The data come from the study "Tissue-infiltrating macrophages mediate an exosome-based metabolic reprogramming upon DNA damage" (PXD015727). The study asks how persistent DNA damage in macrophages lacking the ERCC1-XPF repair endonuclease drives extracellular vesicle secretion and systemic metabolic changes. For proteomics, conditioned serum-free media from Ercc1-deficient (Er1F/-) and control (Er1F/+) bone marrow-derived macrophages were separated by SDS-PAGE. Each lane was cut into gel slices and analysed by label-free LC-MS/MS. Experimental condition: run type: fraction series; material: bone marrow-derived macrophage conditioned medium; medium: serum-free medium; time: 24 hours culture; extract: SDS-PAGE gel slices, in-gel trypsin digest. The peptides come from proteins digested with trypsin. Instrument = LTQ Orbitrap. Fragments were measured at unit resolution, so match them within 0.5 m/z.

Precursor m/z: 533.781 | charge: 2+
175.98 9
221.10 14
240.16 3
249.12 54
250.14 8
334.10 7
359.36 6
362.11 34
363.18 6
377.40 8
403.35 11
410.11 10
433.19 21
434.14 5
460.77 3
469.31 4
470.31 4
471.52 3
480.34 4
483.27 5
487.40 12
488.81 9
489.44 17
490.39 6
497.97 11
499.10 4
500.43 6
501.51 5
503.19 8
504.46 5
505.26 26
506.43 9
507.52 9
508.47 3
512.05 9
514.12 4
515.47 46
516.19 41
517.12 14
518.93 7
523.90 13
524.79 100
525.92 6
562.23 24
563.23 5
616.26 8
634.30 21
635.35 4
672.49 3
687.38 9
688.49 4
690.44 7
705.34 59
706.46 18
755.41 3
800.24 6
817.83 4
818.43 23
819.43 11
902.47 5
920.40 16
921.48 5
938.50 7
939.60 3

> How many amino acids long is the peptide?
Number of residues: 9.

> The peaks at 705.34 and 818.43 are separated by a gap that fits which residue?
Subtraction gives 113.09, which matches the residue mass of leucine or isoleucine (L/I) (113.08).

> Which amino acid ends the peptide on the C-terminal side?
Residue: lysine (K).

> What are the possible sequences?
[Gln->pyro-Glu]-QHIAEKTEK (very high, 99%)

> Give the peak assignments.
221.10 a(2)+; 249.12 b(2)+; 334.10 a(3)+; 362.11 b(3)+; 363.18 b(3)+ isotope; 433.19 b(4)+; 434.14 b(4)+ isotope; 505.26 y(4)+; 506.43 y(4)+ isotope; 524.79 precursor-H2O++; 562.23 b(5)+; 563.23 b(5)+ isotope; 616.26 y(5)-H2O+; 634.30 y(5)+; 635.35 y(5)+ isotope; 687.38 y(6)-H2O+; 688.49 y(6)-H2O+ isotope; 690.44 b(6)+; 705.34 y(6)+; 706.46 y(6)+ isotope; 818.43 y(7)+; 819.43 y(7)+ isotope; 902.47 b(8)-H2O+; 920.40 b(8)+; 921.48 b(8)+ isotope; 938.50 y(8)-NH3+; 939.60 y(8)-NH3+ isotope

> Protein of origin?
Protein Niban 2 (Niban2, Q8R1F1), residues 15 to 23.

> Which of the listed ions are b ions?
b2, b3, b4, b5, b6 and b8.

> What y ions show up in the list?
y4, y5, y6 and y7.

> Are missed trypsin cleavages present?
1, C-terminal to K6.